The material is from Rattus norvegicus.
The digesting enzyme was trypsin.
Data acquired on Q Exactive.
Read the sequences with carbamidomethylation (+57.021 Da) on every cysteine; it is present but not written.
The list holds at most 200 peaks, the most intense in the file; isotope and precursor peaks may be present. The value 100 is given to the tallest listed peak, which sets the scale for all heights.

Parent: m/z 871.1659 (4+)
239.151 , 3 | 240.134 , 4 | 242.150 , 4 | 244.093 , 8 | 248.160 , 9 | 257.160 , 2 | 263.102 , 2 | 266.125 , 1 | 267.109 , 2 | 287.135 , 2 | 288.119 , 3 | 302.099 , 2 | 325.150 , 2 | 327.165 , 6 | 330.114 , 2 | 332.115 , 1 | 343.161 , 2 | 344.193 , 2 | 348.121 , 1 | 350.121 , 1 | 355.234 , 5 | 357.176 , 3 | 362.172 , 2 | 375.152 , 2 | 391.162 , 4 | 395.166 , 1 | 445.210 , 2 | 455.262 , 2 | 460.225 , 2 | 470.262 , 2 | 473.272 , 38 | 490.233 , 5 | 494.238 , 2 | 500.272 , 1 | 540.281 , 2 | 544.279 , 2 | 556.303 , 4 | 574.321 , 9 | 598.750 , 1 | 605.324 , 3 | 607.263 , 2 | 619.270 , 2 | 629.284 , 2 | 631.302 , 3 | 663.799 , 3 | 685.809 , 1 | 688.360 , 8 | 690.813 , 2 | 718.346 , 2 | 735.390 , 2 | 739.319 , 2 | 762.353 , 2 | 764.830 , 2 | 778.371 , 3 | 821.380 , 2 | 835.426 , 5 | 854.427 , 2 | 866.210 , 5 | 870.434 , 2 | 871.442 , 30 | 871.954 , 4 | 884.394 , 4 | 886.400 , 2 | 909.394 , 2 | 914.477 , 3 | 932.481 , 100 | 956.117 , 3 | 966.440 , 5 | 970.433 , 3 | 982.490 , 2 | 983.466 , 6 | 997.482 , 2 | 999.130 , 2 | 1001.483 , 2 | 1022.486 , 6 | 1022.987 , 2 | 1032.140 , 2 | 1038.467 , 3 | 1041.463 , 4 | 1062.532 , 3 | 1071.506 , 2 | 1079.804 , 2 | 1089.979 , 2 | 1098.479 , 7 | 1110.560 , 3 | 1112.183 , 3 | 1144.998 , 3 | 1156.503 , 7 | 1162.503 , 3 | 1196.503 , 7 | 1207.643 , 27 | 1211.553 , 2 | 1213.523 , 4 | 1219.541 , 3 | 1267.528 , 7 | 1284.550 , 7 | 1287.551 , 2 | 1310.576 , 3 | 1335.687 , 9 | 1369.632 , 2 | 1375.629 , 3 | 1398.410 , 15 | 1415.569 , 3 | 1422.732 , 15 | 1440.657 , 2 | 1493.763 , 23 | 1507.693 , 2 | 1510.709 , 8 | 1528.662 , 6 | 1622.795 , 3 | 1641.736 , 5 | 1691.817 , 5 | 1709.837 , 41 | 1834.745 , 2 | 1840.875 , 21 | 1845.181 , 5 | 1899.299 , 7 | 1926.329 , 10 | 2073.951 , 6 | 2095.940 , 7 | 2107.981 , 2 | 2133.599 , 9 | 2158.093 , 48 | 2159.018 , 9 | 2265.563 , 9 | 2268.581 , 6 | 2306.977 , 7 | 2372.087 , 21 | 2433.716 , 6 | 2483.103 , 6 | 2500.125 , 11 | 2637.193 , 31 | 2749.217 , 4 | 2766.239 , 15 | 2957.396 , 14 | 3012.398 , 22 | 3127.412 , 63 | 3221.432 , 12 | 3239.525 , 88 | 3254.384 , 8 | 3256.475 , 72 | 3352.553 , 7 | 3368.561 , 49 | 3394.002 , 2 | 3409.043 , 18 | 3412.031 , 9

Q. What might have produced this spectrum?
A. ILQDFVEHQVDDAMMSEASQKFPFNTPQTK
Reliability: confident, 99%

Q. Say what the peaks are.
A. 248.160 (y2); 473.272 (y4); 574.321 (y5); 688.360 (y6); 835.426 (y7); 932.481 (y8); 540.281 (y9^2+); 1207.643 (y10); 1335.687 (y11); 1422.732 (y12); 1493.763 (y13); 1622.795 (y14); 1709.837 (y15); 1840.875 (y16); 2372.087 (y21); 2500.125 (y22); 2637.193 (y23); 2766.239 (y24); 3012.398 (y26); 3127.412 (y27); 3368.561 (y29); 355.234 (b3); 470.262 (b4); 982.490 (b8); 1110.560 (b9); 605.324 (b10^2+); 1510.709 (b13); 1641.736 (b14); 821.380 (b14^2+); 455.262 (y4-H2O); 556.303 (y5-H2O); 914.477 (y8-H2O); 1062.532 (y9-NH3); 1691.817 (y15-H2O); 2483.103 (y22-NH3); 1310.576 (y23-NH3^2+); 2749.217 (y24-NH3); 242.150 (int(LQ)); 244.093 (int(QD)); 257.160 (int(QK)); 263.102 (int(DF)); 266.125 (int(HQ)); 267.109 (int(EH)); 287.135 (int(ASQ)); 288.119 (int(SEA)); 302.099 (int(DDA)); 327.165 (int(TPQ)); 343.161 (int(QVD)); 344.193 (int(SQK)); 348.121 (int(MSE)); 350.121 (int(MMS)); 357.176 (int(LQD)); 362.172 (int(DFV)); 375.152 (int(SEAS)); 391.162 (int(QDF)); 395.166 (int(EHQ)); 494.238 (int(VEHQ))

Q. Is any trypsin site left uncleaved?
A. Cleavage was missed after K21, for a total of 1.

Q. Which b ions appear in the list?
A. b3, b4, b8, b9, b10, b13 and b14.

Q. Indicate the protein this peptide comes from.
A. Asparagine synthetase [glutamine-hydrolyzing] (Asns, P49088), residues 484 to 513.